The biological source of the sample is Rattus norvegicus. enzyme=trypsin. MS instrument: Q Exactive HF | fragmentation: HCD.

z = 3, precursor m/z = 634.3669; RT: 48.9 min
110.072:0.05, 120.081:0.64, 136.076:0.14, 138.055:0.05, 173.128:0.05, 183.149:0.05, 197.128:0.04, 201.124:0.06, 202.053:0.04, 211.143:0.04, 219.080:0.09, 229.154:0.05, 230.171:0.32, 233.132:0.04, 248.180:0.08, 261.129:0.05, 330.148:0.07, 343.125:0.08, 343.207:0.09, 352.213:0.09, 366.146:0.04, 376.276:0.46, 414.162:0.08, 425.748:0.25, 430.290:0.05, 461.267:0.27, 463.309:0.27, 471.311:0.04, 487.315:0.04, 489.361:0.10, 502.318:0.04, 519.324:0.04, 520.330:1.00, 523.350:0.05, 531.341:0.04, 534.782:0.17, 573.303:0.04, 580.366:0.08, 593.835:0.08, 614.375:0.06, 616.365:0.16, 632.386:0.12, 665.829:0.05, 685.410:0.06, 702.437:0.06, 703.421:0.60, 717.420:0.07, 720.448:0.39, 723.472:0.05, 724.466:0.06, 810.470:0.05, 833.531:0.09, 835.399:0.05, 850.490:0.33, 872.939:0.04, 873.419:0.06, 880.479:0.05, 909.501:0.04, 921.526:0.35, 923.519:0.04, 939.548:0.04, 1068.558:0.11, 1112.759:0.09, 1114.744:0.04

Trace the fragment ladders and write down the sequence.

For precursor m/z 634.3669 and charge 3+: neutral mass 1900.079 Da.

Start at 19.018 (water plus a proton) and follow the y series from the C-terminus:
y1 376.276: +357.258 = K(+229.16)
y2 463.309: +87.033 = S
y3 520.330: +57.021 = G
y5 720.448: +200.118 = a gap that could be L/I + S, or T + V
y6 833.531: +113.083 = L/I
Interval from the last y ion to the full peptide (MH+): 1067.56 = an unassigned stretch

Here is the b series, read from the N-terminus and starting from a proton (1.007):
b2 430.290: +429.283 = a gap that could be L/I + S, or T + V, after taking off the terminal +229.16
b3 531.341: +101.051 = T
b4 632.386: +101.045 = T
b5 703.421: +71.035 = A
b6 850.490: +147.069 = F
b7 921.526: +71.036 = A
b8 1068.558: +147.032 = M(+15.99)

These singly charged ions give only part of the sequence: <gap 429.283>TTAFAM(ox)L<gap 200.118>GSK(tmt). Leu and Ile weigh the same, so both are written L.

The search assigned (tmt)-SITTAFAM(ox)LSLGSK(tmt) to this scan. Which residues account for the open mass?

429.283 = (tmt)-SI (calculated 429.279)
200.118 = SL (calculated 200.116)
Calculated mass 1900.075 Da; observed 1900.079 Da.

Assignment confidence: high, 99%
Peak assignments: y3 520.330, immonium F 120.081, b5 703.421, y1 376.276, y5 720.448, b7 921.526, b6 850.490, tag ion 230.171, y2 463.309, b4 632.386, b8 1068.558, y6 833.531, y5-NH3++ 352.213, internal-AM(ox) 219.080, b4-H2O 614.375, internal-LS 201.124, b5-H2O 685.410, y5-H2O 702.437, internal-M(ox)L 261.129, internal-LS-CO 173.128, b2 430.290, internal-M(ox)L-CO 233.132, b3 531.341, y3-H2O 502.318